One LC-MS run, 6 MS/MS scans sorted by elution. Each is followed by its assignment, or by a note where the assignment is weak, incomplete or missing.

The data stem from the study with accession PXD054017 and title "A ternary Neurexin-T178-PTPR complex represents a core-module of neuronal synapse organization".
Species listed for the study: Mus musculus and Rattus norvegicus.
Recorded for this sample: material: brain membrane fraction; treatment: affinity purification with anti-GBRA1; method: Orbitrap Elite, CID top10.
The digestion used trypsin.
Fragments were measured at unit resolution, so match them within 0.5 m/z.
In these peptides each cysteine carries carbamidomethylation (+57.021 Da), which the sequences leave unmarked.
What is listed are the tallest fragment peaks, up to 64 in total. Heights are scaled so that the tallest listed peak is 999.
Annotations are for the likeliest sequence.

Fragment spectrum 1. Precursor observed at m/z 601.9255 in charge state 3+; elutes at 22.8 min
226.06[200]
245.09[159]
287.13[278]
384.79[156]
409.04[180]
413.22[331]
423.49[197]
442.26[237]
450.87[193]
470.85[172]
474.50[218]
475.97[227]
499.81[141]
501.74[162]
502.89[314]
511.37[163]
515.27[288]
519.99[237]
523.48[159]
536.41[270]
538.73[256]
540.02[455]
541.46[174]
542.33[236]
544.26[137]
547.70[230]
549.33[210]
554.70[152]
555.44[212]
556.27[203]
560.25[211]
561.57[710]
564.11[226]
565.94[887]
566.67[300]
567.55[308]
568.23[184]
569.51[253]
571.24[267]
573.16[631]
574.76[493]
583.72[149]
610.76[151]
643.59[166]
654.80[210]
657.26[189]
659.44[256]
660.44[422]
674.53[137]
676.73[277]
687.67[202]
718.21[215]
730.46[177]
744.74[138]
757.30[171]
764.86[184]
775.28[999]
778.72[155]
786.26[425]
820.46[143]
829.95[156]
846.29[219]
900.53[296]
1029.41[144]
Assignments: 573.16 (y5+) | 660.44 (y6+ +S) | 775.28 (y7+ +D) | 413.22 (b3+ +(fo)-RVE) | 542.33 (b4+ +E) | 657.26 (b5+ +D) | 786.26 (b6+ +E) | 900.53 (b7+ +N) | 450.87 (b7++) | 1029.41 (b8+ +E) | 515.27 (b8++)
Best match: (fo)-RVEEDENEDSPSNQK
ID confidence: 0.80
Also possible: nothing close
Measured neutral mass: 1802.755 Da

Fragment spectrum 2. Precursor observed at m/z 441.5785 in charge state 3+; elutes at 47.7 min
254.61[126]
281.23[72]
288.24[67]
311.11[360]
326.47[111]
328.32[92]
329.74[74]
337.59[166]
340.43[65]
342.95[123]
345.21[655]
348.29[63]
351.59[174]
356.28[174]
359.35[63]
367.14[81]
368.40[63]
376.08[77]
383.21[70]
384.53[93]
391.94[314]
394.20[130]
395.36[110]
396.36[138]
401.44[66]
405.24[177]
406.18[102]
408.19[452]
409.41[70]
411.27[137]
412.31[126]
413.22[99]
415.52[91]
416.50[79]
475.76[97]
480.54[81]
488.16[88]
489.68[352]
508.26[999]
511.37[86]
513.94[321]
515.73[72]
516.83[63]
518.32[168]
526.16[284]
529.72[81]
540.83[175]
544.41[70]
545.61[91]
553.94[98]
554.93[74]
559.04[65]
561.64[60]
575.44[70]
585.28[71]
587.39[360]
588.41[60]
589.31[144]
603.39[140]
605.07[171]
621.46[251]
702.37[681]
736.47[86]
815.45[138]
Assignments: 288.24 (y2+ +LR) | 345.21 (y3+ +G) | 508.26 (y4+ +Y) | 254.61 (y4++) | 621.46 (y5+ +L) | 311.11 (y5++) | 411.27 (y7++ +TV) | 348.29 (b3+ +LHP) | 702.37 (b7+) | 815.45 (b8+ +L) | 408.19 (b8++) | 489.68 (b9++ +Y) | 518.32 (b10++ +G) | 585.28 (b6-H2O+) | 603.39 (b6+ or y5-H2O+)
Best match: LHPD(-h2o)GTVLYGLR
ID confidence: 0.60
Also possible: LHPDGT(-h2o)VLYGLR 0.25
Measured neutral mass: 1321.714 Da

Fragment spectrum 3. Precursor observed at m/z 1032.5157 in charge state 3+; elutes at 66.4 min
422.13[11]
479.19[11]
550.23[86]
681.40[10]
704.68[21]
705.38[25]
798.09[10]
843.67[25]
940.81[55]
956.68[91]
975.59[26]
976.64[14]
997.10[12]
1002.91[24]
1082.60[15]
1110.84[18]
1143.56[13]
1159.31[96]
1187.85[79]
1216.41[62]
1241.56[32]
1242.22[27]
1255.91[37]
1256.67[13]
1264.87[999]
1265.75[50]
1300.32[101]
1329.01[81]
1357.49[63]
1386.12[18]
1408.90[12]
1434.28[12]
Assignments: 940.81 (y17++) | 1159.31 (y22++) | 1187.85 (y23++ +G) | 1264.87 (y25++ +PG) | 843.67 (y25+++) | 1300.32 (y26++ +A) | 1329.01 (y27++ +G) | 1357.49 (y28++ +G) | 956.68 (y30+++ +PG) | 975.59 (y31+++ +G) | 550.23 (b9-H2O+ or y5-NH3+)
Best match: GGGGPGGGAPGGPGLGLGS(fo)LGEERFPVVNTAYGR
ID confidence: 0.35
Also possible: nothing close
Measured neutral mass: 3094.525 Da

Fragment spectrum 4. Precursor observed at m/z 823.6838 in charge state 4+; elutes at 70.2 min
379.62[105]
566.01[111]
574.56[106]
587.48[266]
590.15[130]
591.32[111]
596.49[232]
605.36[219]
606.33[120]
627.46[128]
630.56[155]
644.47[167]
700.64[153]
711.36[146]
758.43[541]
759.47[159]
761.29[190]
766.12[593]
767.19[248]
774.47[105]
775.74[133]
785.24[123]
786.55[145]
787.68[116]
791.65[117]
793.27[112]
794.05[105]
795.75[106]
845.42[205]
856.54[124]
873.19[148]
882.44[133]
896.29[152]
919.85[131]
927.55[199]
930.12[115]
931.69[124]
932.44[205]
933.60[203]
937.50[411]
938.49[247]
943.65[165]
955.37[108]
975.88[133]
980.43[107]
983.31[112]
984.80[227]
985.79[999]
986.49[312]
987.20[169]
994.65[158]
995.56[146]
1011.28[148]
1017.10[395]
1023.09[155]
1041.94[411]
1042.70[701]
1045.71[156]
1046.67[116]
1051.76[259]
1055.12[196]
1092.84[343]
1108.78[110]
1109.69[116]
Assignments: 590.15 (y5+) | 758.43 (y7+ +PA) | 845.42 (y8+ +S) | 932.44 (y9+ +S) | 1045.71 (y10+ +L) | 766.12 (y14++) | 985.79 (y18++) | 1041.94 (y19++ +L) | 1092.84 (y20++ +T) | 605.36 (b11++) | 937.50 (b8+ or y17++) | 994.65 (b9+ or b18-H2O++) | 759.47 (y7+ M+1) | 1046.67 (y10+ M+1)
Best match: IITHPNFNGNTLD(-h2o)NDIMLIKLSSPATLNSR
ID confidence: 0.40
Also possible: IITHPNFNGNTLDND(-h2o)IMLIKLSSPATLNSR 0.40
Measured neutral mass: 3290.706 Da

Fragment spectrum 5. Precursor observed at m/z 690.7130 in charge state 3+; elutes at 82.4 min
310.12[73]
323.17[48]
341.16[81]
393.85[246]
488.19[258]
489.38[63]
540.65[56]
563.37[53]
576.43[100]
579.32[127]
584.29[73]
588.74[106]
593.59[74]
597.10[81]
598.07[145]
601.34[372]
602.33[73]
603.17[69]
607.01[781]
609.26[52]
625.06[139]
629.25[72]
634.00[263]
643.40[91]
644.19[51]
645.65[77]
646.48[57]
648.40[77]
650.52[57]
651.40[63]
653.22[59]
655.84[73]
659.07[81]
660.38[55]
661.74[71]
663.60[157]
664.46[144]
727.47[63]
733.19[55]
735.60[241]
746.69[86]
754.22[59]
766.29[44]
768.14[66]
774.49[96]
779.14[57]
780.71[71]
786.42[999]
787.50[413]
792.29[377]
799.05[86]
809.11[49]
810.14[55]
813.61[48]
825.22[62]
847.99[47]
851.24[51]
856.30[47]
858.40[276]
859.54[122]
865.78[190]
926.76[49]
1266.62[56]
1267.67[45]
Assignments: 576.43 (y5+) | 786.42 (y7+ +PL) | 393.85 (y7++) | 607.01 (y11++) | 663.60 (y12++ +I) | 735.60 (y14++ +SG) | 792.29 (y15++ +L) | 865.78 (y16++ +F) | 341.16 (b3+ +(fo)-IAQ) | 488.19 (b4+ +F) | 601.34 (b5+ +L) | 858.40 (b8+ +SGI) | 323.17 (b3-H2O+) | 1266.62 (b12-H2O+) | 634.00 (b12-H2O++) | 660.38 (a6+) | 602.33 (b5+ M+1) | 787.50 (y7+ M+1) | 859.54 (b8+ M+1)
Best match: (fo)-IAQFLSGIPETVPLSTVNR
ID confidence: 0.35
Also possible: nothing close
Measured neutral mass: 2069.117 Da

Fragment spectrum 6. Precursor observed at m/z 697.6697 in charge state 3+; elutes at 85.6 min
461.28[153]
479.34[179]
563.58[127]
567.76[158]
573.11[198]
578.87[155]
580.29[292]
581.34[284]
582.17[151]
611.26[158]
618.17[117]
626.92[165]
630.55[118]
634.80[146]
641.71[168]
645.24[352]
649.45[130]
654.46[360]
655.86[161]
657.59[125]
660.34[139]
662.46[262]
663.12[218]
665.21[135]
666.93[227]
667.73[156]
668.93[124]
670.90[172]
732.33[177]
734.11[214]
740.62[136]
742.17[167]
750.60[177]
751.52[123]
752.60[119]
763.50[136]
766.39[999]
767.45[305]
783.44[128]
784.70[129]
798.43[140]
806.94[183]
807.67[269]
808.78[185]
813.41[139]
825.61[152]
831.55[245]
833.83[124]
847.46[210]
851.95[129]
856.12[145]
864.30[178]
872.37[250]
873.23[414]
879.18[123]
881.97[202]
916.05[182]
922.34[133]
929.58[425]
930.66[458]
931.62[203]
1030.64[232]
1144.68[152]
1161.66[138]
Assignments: 479.34 (y4+) | 766.39 (y6+ +WT) | 929.58 (y7+ +Y) | 1030.64 (y8+ +T) | 1161.66 (y9+ +M) | 461.28 (b4+) | 831.55 (b8+) | 930.66 (b9+ +V) | 864.30 (b15++) | 654.46 (b12-H2O++) | 767.45 (y6+ M+1) | 931.62 (b9+ M+1)
Best match: N(deam)DVMLSAVVMTYWTNFAK
ID confidence: 0.80
Also possible: nothing close
Measured neutral mass: 2089.987 Da